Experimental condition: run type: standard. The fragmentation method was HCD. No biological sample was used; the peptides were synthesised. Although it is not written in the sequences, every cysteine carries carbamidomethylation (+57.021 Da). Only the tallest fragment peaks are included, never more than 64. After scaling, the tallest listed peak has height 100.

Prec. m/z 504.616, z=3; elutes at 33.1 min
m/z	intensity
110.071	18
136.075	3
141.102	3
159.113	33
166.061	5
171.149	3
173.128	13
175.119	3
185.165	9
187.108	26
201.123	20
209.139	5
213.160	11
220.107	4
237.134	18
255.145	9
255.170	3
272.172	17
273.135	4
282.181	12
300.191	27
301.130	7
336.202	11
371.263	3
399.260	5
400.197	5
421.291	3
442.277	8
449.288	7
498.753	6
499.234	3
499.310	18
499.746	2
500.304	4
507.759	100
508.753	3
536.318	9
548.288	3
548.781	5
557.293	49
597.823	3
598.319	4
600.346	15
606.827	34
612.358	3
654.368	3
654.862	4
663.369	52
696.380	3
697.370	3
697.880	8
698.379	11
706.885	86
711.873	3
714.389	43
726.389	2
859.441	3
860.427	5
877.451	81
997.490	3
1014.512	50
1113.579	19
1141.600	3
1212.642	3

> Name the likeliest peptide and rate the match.
  VSLVVHYNTGGIPR (0.99)

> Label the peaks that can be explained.
y1 175.119; y2 272.172; y4 442.277; y6 600.346; y7 714.389; y8 877.451; y9 1014.512; y9++ 507.759; y10 1113.579; y10++ 557.293; y11 1212.642; y11++ 606.827; y12++ 663.369; y13++ 706.885; b2 187.108; b3 300.191; b4 399.260; y2-NH3 255.145; y7-H2O 696.380; y8-H2O 859.441; y8-NH3 860.427; y9-NH3 997.490; y10-H2O++ 548.288; y10-NH3++ 548.781; y11-H2O++ 597.823; y11-NH3++ 598.319; y12-H2O++ 654.368; y12-NH3++ 654.862; y13-H2O++ 697.880; y13-NH3++ 698.379; b3-H2O 282.181; a2 159.113; a4 371.263; int SL-CO 173.128; int LV-CO 185.165; int SL 201.123; int VH-CO 209.139; int LV 213.160; int VH 237.134; int HY-CO 273.135; int HY 301.130; int VVH 336.202; int VHY 400.197; int LVVH 449.288; immonium H 110.071; immonium Y 136.075

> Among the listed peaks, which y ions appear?
y1, y2, y4, y6, y7, y8, y9, y10, y11, y12 and y13.

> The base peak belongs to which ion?
You are looking at y9++ at m/z 507.759, which corresponds to the last 9 residues (HYNTGGIPR), charge 2+.